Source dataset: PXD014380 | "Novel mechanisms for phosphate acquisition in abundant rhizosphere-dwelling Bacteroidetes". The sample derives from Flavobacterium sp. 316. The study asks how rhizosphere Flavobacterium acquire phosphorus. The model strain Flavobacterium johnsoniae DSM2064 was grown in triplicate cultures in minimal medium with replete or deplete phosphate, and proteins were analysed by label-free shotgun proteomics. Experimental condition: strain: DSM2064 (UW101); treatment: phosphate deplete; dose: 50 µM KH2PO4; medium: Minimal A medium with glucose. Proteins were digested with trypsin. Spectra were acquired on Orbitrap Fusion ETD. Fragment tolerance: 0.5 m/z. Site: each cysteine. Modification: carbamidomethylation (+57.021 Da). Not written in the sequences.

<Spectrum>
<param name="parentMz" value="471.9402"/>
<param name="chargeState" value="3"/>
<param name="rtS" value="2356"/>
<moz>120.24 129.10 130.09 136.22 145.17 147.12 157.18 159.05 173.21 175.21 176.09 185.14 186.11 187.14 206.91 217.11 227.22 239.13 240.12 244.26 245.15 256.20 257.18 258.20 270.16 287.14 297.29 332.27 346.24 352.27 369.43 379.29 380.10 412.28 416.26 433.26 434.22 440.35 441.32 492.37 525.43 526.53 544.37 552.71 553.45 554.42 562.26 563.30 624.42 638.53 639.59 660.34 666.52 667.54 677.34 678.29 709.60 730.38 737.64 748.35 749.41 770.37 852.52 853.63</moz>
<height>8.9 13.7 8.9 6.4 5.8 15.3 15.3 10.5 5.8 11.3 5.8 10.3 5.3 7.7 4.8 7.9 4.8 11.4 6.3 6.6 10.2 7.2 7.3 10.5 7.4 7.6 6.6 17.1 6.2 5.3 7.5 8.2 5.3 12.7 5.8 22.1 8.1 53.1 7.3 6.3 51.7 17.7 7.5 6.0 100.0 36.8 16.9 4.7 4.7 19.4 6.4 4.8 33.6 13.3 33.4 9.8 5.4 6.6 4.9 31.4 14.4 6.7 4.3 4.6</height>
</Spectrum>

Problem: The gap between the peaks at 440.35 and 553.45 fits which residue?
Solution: Observed difference: 113.10. Matching residue: leucine or isoleucine (L/I). Residue mass: 113.08.

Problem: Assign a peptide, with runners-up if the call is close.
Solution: VRLAILADETGQK, 99%

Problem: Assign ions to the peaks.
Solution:
y1	147.12
b3++	185.14
y4++	217.11
b2-NH3	239.13
b2	256.20
y2-H2O	257.18
y2-NH3	258.20
y3	332.27
b3-NH3	352.27
y4-NH3	416.26
y4	433.26
y4 iso1	434.22
b4	440.35
b4 iso1	441.32
a5	525.43
y5-H2O	544.37
b5	553.45
b5 iso1	554.42
y5	562.26
y5 iso1	563.30
y6-NH3	660.34
b6	666.52
b6 iso1	667.54
y6	677.34
y6 iso1	678.29
y7-H2O	730.38
b7	737.64
y7	748.35
y7 iso1	749.41
b8	852.52

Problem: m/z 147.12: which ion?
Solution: m/z 147.12, ion y1, the last residue (K), charge 1+.

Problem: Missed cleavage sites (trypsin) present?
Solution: 1 left uncut: after R2.